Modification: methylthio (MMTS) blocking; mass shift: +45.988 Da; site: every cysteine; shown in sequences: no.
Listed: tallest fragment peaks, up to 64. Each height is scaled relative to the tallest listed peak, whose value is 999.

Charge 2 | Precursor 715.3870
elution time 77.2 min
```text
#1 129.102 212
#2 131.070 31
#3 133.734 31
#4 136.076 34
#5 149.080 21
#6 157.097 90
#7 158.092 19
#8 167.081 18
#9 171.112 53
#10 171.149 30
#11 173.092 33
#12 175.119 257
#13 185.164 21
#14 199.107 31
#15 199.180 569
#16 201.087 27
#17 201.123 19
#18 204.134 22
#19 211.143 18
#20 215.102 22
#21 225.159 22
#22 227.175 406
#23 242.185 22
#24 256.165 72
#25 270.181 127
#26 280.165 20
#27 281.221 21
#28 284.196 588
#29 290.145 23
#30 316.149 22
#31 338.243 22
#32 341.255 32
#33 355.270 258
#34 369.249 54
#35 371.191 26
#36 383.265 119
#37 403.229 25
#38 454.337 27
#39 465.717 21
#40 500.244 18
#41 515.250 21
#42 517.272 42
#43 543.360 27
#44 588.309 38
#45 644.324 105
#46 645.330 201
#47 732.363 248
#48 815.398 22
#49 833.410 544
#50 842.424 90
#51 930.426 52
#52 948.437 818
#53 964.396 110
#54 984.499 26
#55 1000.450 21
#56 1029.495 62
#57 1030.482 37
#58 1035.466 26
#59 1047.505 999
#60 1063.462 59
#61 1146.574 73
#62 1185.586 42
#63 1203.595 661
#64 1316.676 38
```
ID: LLGVVDTSGANLDR
Assignment confidence: 0.99
Calculated monoisotopic mass: 1428.7573 Da | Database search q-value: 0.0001 | Neutral mass: 1428.759 Da | Order taken from the database: none
Interpreted peaks: {"int GV-CO": 129.10, "int GV": 157.10, "y1-NH3+": 158.09, "int LG": 171.11, "y1+": 175.12, "a2+": 199.18, "int VD": 215.10, "b2+": 227.18, "int GVV": 256.17, "int LGV": 270.18, "b3+": 284.20, "y2+": 290.15, "int VDT": 316.15, "a4+": 355.27, "int LGVV": 369.25, "int GVVD": 371.19, "b4+": 383.27, "y3+": 403.23, "y9-H2O++": 465.72, "y4-NH3+": 500.24, "y10-H2O++": 515.25, "y4+": 517.27, "y5+": 588.31, "y6+": 645.33, "y7+": 732.36, "y8-H2O+": 815.40, "y8+": 833.41, "y9-H2O+": 930.43, "y9+": 948.44, "y10-H2O+": 1029.50, "y10-NH3+": 1030.48, "y10+": 1047.51, "y11+": 1146.57, "y12-H2O+": 1185.59, "y12+": 1203.60, "y13+": 1316.68}

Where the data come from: Species of origin: Marchantia polymorpha. Digestion was done with trypsin. Peptides were fragmented with HCD and the spectra were recorded on Orbitrap Exploris 480.